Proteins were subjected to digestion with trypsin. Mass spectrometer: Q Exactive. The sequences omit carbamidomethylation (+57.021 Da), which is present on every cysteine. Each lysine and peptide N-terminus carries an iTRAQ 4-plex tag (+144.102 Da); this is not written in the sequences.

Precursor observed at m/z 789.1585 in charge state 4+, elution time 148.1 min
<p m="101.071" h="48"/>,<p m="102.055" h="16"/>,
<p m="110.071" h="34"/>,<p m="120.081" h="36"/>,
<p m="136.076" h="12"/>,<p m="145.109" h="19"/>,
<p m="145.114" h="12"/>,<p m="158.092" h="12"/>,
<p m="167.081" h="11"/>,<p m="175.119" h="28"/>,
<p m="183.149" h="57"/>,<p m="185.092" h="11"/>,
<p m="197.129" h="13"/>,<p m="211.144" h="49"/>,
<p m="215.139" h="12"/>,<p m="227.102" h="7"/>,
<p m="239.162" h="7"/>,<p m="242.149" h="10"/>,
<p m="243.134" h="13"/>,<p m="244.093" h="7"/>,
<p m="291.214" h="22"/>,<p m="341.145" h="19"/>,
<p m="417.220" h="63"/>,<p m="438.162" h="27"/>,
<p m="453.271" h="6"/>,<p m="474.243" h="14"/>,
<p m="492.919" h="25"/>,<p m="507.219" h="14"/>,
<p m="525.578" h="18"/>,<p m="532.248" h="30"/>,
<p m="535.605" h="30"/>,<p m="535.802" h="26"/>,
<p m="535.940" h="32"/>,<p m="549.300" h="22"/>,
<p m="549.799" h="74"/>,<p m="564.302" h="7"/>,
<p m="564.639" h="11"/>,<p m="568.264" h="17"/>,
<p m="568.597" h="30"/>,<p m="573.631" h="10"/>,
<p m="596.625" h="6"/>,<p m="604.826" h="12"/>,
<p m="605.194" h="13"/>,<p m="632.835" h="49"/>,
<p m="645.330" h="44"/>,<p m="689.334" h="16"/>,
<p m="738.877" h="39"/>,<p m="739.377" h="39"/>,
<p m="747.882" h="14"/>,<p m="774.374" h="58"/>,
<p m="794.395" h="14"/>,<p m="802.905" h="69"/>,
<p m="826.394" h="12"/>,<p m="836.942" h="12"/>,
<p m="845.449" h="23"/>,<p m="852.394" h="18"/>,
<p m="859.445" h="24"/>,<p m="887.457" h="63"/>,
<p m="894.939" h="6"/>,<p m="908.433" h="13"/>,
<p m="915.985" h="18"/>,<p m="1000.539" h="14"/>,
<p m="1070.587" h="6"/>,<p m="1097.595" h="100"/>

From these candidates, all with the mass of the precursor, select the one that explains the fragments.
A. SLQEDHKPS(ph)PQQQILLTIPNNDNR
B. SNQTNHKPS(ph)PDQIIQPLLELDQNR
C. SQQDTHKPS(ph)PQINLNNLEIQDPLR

B; SNQTNHKPS(ph)PDQIIQPLLELDQNR.

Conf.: very strong, 99%
Ions assigned: 1097.595 y9 | 549.799 b7^2 | 802.905 b12-H3PO4^2 | 887.457 y7 | 417.220 y3 | 774.374 y6 | 183.149 int PL-CO | 211.144 int PL | 632.835 b9-H3PO4^2 | 101.071 imm(Q) | 645.330 y5 | 739.377 b11-H3PO4^2 isotope | 738.877 b11-H3PO4^2 | 110.071 imm(H) | 532.248 y4 | 568.597 b12^3 isotope | 175.119 y1 | 859.445 b13-H3PO4^2 | 549.300 y9^2 | 145.109 cleaved tag | 341.145 int PDQ | 525.578 b11^3 | 915.985 b14-H3PO4^2 | 568.264 b12^3 | 689.334 b5 | 102.055 imm(E) | 1000.539 y8 | 474.243 b3 | 605.194 int PS(ph)PDQ | 908.433 b13^2 | 243.134 int LE | 826.394 b6 | 158.092 y1-NH3 | 215.139 int LE-CO | 242.149 int QI | 244.093 int DQ | 453.271 int PLLE